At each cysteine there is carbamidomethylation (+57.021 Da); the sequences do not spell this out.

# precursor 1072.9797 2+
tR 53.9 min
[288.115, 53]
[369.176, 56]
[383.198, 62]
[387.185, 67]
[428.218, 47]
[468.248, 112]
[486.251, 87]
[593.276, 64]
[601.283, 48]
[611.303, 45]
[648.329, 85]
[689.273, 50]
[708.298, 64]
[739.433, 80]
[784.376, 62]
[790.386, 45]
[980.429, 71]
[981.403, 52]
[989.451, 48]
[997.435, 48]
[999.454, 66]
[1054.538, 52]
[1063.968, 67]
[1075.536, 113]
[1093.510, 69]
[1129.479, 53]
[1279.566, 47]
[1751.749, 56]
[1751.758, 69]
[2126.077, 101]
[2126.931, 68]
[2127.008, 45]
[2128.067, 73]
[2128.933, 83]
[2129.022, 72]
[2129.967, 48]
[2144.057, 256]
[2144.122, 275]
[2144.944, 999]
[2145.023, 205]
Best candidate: EGTVVDADDLMQEMYETAK (confidence 90%)
Formula: C89H141N21O36S2
Theoretical neutral mass: 2143.9290 Da
Error: +7.4 ppm
Intensity explained: 16%
Backbone bonds with an ion: 6 of 18
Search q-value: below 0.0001
Organism: Chryseobacterium nematophagum
Residues the ladder does not order: E1-T3, A7-M11, Q12-M14, Y15-K19
Annotation: 611.303 = y5 | 999.454 = y8 +QEM | 288.115 = b3 +EGT | 387.185 = b4 +V | 486.251 = b5 +V | 601.283 = b6 +D | 369.176 = b4-H2O | 468.248 = b5-H2O | 997.435 = b10-H2O | 1063.968 = prec-H2O++

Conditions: The specimen is from Chryseobacterium nematophagum. The sample: material: culture supernatant (secreted proteins); time: overnight culture; extract: TCA precipitation. Cleaved with trypsin. The instrument was timsTOF HT.